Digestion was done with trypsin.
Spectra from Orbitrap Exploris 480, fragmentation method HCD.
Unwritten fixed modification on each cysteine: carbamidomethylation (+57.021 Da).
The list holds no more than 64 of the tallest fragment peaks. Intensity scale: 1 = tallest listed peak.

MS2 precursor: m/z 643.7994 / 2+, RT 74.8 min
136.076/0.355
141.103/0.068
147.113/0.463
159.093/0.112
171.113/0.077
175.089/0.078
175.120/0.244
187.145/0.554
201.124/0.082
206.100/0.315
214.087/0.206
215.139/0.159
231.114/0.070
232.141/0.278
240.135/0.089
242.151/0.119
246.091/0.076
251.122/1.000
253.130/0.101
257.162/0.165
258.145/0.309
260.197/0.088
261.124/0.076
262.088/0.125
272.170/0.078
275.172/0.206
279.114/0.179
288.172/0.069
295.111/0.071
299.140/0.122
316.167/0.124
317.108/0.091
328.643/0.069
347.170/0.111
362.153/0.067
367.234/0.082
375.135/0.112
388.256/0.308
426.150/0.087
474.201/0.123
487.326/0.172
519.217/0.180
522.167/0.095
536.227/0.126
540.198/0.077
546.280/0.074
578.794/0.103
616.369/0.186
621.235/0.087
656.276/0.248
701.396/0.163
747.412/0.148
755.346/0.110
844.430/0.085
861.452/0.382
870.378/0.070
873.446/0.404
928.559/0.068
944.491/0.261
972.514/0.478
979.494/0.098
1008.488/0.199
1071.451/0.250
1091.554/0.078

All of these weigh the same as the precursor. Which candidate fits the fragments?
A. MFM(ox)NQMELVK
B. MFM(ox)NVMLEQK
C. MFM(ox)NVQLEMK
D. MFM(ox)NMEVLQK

Choose D, MFM(ox)NMEVLQK. b and y ions matched to peaks: 7 for A, 8 for B, 7 for C and 11 for D.

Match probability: 98%
Matched peaks: 147.113 -> y1, 251.122 -> a2, 257.162 -> y2-18, 258.145 -> y2-17, 275.172 -> y2, 279.114 -> b2, 362.153 -> b3-64, 375.135 -> int(NME), 388.256 -> y3, 426.150 -> b3, 474.201 -> int(NMEV), 487.326 -> y4, 522.167 -> int(M(ox)NME), 540.198 -> b4, 616.369 -> y5, 747.412 -> y6, 844.430 -> y7-17, 861.452 -> y7, 944.491 -> y8-64, 1008.488 -> y8, 1091.554 -> y9-64